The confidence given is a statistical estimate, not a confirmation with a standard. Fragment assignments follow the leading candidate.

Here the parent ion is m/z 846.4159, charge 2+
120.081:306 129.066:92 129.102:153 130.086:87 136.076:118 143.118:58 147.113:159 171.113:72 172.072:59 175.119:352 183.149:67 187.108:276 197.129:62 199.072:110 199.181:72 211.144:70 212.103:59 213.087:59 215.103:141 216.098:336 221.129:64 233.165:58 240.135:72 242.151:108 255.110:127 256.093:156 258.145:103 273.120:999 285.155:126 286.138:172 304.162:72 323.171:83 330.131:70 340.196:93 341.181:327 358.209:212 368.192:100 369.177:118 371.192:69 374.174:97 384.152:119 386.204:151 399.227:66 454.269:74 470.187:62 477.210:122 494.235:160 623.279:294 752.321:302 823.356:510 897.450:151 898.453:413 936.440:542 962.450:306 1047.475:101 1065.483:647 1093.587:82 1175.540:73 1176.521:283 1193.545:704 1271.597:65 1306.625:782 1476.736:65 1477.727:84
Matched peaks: 175.119 y1, 304.162 y2, 494.235 y3, 623.279 y4, 752.321 y5, 823.356 y6, 936.440 y7, 1065.483 y8, 1193.545 y9, 1306.625 y10, 1476.736 y12, 216.098 b2, 273.120 b3, 386.204 b4, 477.210 y3-NH3, 1047.475 y8-H2O, 1175.540 y9-H2O, 1176.521 y9-NH3, 199.072 b2-NH3, 255.110 b3-H2O, 256.093 b3-NH3, 368.192 b4-H2O, 369.177 b4-NH3, 358.209 a4, 143.118 GL-CO internal, 171.113 GL internal, 172.072 NG internal, 242.151 LQ internal, 285.155 NGL internal, 330.131 AEE internal, 371.192 LQE internal, 1477.727 y12 isotope
Best match: TNGLLQELAEEW(+3.99)ER (0.90)
Mass error: +0.6 ppm; Share of listed intensity explained: 66%; Bond coverage: 12 of 13; Measured neutral mass: 1690.817 Da; Residues whose order the peaks leave open: T1-N2

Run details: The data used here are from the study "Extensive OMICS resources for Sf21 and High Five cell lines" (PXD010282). Organisms in this study: Spodoptera frugiperda and Trichoplusia ni. Sample conditions: strain: Sf21; material: cells; extract: tryptic peptides, high pH reversed-phase prefractionated; method: MaxQuant Andromeda peak list, HCD FTMS. Peptides were produced with trypsin as the protease. Note that fragments of known charge are reported as if singly charged.